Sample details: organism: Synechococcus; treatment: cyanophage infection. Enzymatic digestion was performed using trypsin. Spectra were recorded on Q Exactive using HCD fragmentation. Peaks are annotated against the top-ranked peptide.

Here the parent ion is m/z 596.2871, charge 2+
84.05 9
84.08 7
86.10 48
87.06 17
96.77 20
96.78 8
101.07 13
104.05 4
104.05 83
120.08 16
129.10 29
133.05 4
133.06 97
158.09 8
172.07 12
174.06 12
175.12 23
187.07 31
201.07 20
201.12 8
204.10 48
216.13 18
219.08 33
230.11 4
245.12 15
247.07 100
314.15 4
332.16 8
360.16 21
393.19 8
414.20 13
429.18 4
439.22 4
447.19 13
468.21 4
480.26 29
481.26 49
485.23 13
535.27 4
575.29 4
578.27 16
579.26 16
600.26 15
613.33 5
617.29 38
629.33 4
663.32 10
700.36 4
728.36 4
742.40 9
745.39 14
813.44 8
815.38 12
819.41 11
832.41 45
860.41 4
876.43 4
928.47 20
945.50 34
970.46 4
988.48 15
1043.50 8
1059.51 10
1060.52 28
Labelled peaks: {"133.06": "y1 +N", "204.10": "y2 +A", "332.16": "y3 +Q", "617.29": "y6 +PST", "745.39": "y7 +K", "832.41": "y8 +S", "945.50": "y9 +L", "1060.52": "y10 +D", "247.07": "b2 +MD", "360.16": "b3 +L", "447.19": "b4 +S", "575.29": "b5 +K", "860.41": "b8 +PST", "988.48": "b9 +Q", "1059.51": "b10 +A", "187.07": "y2-NH3", "314.15": "y3-H2O", "600.26": "y6-NH3", "728.36": "y7-NH3", "815.38": "y8-NH3", "928.47": "y9-NH3", "1043.50": "y10-NH3", "429.18": "b4-H2O", "970.46": "b9-H2O", "219.08": "a2", "201.12": "int. LS", "216.13": "int. SK", "230.11": "int. TQ", "414.20": "int. PSTQ", "485.23": "int. PSTQA", "84.05": "Q-NH3 immonium", "84.08": "K-NH3 immonium", "86.10": "L/I immonium", "87.06": "N immonium", "101.07": "Q immonium", "104.05": "M immonium"}
Peptide matches:
  MDLSKPSTQAN | confident, 99%
Mods: none
Elemental formula: C48H82N14O19S
Error: -0.4 ppm
Intensity explained: 70%
Bond coverage: 8 of 10
Neutral mass: 1190.560 Da
Cleavage: one end was not made by the enzyme
Residues the ladder does not order: P6-T8